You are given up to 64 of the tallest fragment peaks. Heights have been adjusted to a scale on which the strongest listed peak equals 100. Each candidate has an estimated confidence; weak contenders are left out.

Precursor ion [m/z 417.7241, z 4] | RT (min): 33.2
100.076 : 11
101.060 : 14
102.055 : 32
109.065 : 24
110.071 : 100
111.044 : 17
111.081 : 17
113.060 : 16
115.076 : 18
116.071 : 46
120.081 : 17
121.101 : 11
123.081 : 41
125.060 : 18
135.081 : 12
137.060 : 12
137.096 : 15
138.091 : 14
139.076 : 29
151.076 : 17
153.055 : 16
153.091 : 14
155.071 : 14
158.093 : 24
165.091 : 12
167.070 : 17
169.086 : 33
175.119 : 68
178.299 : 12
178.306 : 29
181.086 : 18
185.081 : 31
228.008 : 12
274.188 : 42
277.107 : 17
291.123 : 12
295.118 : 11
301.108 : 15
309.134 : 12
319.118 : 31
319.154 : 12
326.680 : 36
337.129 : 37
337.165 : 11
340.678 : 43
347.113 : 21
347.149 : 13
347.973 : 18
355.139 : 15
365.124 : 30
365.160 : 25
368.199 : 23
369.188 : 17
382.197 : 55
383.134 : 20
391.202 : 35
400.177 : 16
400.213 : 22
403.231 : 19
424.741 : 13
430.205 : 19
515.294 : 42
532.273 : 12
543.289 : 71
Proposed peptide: ARDSIHTLIEEEVR
Est. probability: 99%
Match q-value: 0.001 | Protein: palmitoyl-protein hydrolase (O3P69_002570, A0AAW0UNW6) | Residues: 92-105 | Organism: Scylla paramamosain | Neutral mass: 1666.867 Da
Assignments:
100.076 : 11 = none
101.060 : 14 = none
102.055 : 32 = Imm-E
109.065 : 24 = none
110.071 : 100 = Imm-H
111.044 : 17 = none
111.081 : 17 = none
113.060 : 16 = none
115.076 : 18 = none
116.071 : 46 = none
120.081 : 17 = none
121.101 : 11 = none
123.081 : 41 = none
125.060 : 18 = none
135.081 : 12 = none
137.060 : 12 = none
137.096 : 15 = none
138.091 : 14 = none
139.076 : 29 = none
151.076 : 17 = none
153.055 : 16 = none
153.091 : 14 = none
155.071 : 14 = none
158.093 : 24 = y(1)-NH3
165.091 : 12 = none
167.070 : 17 = none
169.086 : 33 = none
175.119 : 68 = y(1)
178.299 : 12 = none
178.306 : 29 = none
181.086 : 18 = none
185.081 : 31 = none
228.008 : 12 = none
274.188 : 42 = y(2)
277.107 : 17 = none
291.123 : 12 = none
295.118 : 11 = none
301.108 : 15 = none
309.134 : 12 = none
319.118 : 31 = none
319.154 : 12 = none
326.680 : 36 = none
337.129 : 37 = none
337.165 : 11 = none
340.678 : 43 = b(6) 2+
347.113 : 21 = none
347.149 : 13 = none
347.973 : 18 = none
355.139 : 15 = none
365.124 : 30 = none
365.160 : 25 = none
368.199 : 23 = none
369.188 : 17 = none
382.197 : 55 = b(7)-H2O 2+
383.134 : 20 = none
391.202 : 35 = b(7) 2+
400.177 : 16 = none
400.213 : 22 = none
403.231 : 19 = y(3)
424.741 : 13 = none
430.205 : 19 = b(4)
515.294 : 42 = a(5)
532.273 : 12 = y(4)
543.289 : 71 = b(5)

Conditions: The material is from Scylla paramamosain. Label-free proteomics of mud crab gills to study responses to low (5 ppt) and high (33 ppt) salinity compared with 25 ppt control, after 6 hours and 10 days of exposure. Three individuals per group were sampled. Digestion of the proteins employed trypsin. For these measurements the instrument was Orbitrap Fusion Lumos and fragmentation was done by HCD.